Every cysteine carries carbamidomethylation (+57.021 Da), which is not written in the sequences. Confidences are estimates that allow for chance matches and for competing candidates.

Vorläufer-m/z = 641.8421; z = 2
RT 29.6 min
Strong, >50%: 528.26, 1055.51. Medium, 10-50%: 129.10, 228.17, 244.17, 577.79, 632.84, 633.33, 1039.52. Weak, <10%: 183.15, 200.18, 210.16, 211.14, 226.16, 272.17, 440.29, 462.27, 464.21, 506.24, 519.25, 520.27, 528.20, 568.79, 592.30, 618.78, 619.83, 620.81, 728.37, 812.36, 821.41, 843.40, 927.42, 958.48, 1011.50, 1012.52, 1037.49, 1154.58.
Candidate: KVPTEHEPVPK + a sodium ion in place of a proton (+21.982 Da) (site open), 0.90
Protein match: Large ribosomal subunit protein eL20A (rpl2001, P0CT68)
Organism: Schizosaccharomyces pombe
Matched peaks: 129.10 (y1-H2O+), 200.18 (a2+), 210.16 (b2-H2O+), 211.14 (b2-NH3+), 226.16 (y2-H2O+), 228.17 (b2+), 244.17 (y2+), 440.29 (y4+), 519.25 (y9-H2O++), 520.27 (b9++), 528.26 (y9++), 568.79 (b10++), 577.79 (y10++), 632.84 (p-H2O++), 633.33 (p-NH3++), 728.37 (y6+), 843.40 (b7+), 1039.52 (b9+), 1055.51 (y9+), 1154.58 (y10+)

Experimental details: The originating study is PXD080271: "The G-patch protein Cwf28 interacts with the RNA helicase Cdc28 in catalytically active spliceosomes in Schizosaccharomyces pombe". The biological material was derived from Schizosaccharomyces pombe. The study asks which proteins associate with the essential fission yeast G-patch protein Cwf28, to place it within the spliceosome. Native Cwf28-containing complexes were isolated by tandem affinity purification from a TAP-tagged strain and identified by LC-MS/MS. Two biological replicates were each measured in technical duplicate, with no control pulldown. Sample details: strain: h- cwf28-TAP::KanMX4; genotype: Cwf28 C-terminally TAP-tagged; material: tandem affinity purification eluate from cells; treatment: bait: Cwf28-TAP; medium: YE + 5S, 32 °C; extract: tandem affinity purification, tryptic digest. The sample was digested using trypsin. Spectra were recorded on LTQ Orbitrap Elite using HCD fragmentation.